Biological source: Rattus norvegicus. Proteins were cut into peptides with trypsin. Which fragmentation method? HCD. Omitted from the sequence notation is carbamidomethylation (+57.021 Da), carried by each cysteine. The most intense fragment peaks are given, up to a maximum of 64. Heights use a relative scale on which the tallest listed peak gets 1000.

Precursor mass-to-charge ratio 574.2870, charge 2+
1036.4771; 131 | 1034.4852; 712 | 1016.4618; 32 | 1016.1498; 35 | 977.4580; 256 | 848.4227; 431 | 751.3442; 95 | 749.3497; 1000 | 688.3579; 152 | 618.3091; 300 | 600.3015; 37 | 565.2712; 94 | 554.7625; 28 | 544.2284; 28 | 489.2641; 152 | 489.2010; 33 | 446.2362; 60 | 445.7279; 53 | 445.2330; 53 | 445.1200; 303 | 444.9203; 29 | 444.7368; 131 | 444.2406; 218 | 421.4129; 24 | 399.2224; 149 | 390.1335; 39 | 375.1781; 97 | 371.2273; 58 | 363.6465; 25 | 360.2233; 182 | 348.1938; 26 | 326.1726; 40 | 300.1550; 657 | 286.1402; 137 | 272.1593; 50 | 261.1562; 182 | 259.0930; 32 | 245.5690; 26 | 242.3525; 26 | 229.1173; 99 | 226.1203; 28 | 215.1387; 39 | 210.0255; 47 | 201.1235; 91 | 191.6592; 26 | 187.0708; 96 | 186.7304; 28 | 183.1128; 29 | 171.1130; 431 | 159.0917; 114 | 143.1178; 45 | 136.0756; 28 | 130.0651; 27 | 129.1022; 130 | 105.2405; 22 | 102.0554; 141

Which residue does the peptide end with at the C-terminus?
Lysine, K.

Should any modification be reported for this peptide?
No reportable modification.

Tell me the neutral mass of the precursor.
1146.559 Da, the result of (m/z minus 1.00728) times 2.

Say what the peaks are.
261.1562 (y2+), 360.2233 (y3+), 489.2641 (y4+), 618.3091 (y5+), 749.3497 (y6+), 375.1781 (y6++), 848.4227 (y7+), 977.4580 (y8+), 1034.4852 (y9+), 171.1130 (b2+), 300.1550 (b3+), 399.2224 (b4+), 129.1022 (y1-H2O+), 600.3015 (y5-H2O+), 1016.4618 (y9-H2O+), 143.1178 (a2+), 272.1593 (a3+), 371.2273 (a4+), 187.0708 (int. GE), 201.1235 (int. EV-CO), 229.1173 (int. EV), 259.0930 (int. EE), 286.1402 (int. GEV), 390.1335 (int. MEE), 489.2010 (int. EVME), 102.0554 (immonium E)

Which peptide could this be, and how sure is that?
LGEVMEEVNK (99%)

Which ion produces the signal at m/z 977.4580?
m/z 977.4580 is identified as y8+, representing the last 8 residues (EVMEEVNK), charge 1+.

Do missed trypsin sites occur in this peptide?
No missed sites.

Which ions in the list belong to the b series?
b2, b3 and b4.